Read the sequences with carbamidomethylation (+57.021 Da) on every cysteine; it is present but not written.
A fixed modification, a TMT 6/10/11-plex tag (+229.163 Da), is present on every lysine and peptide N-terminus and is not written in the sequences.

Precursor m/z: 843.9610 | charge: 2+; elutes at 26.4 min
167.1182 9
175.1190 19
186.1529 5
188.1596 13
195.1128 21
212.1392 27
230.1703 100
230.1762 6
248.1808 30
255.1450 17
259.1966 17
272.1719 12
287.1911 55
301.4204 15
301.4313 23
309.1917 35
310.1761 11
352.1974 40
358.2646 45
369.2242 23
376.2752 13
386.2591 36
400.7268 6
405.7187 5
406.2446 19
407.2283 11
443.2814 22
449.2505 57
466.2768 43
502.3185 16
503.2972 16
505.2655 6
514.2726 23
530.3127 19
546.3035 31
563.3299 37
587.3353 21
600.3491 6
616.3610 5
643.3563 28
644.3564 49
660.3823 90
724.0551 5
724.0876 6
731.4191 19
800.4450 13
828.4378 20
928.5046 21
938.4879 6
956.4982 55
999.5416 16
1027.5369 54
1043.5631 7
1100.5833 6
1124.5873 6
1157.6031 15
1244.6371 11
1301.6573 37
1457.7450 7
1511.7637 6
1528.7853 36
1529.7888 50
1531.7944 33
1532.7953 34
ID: GVGSGGPSQAPPPPPR
Reliability: almost certain, 99%
Monoisotopic mass: 1685.9052 Da
Error: +1.3 ppm
Intensity explained: 71%
Bonds covered: 14 of 15
From protein: AP-4 complex accessory subunit RUSC2 (Rusc2, Q80U22)
Protein's organism: Mus musculus
Stretches of unproven order: P7-S8
Annotation: 167.1182 int(PP-CO), 175.1190 y1, 195.1128 int(PP), 230.1703 whole tag, 255.1450 y2-NH3, 259.1966 a1, 272.1719 y2, 287.1911 b1, 352.1974 y3-NH3, 358.2646 a2, 369.2242 y3, 386.2591 b2, 443.2814 b3, 449.2505 y4-NH3, 466.2768 y4, 502.3185 a4, 530.3127 b4, 546.3035 y5-NH3, 563.3299 y5, 587.3353 b5, 616.3610 a6, 643.3563 y6-NH3, 644.3564 b6, 660.3823 y6, 731.4191 y7, 800.4450 a8, 828.4378 b8, 928.5046 y9-H2O, 938.4879 b9-H2O, 956.4982 b9, 999.5416 a10, 1027.5369 b10, 1043.5631 y10, 1100.5833 y11, 1124.5873 b11, 1157.6031 y12, 1244.6371 y13, 1301.6573 y14

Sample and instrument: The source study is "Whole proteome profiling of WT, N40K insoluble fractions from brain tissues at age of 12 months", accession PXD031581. The sample is from Mus musculus. Experimental condition: run type: fraction series; material: hippocampus; time: 12 months of age; extract: RIPA-insoluble fraction (8 M urea, 2% SDS); tmt mix: wild type and N40K transgenic; fraction: 30. Proteolysis: trypsin. Fragment spectra were generated by HCD and measured on Q Exactive HF.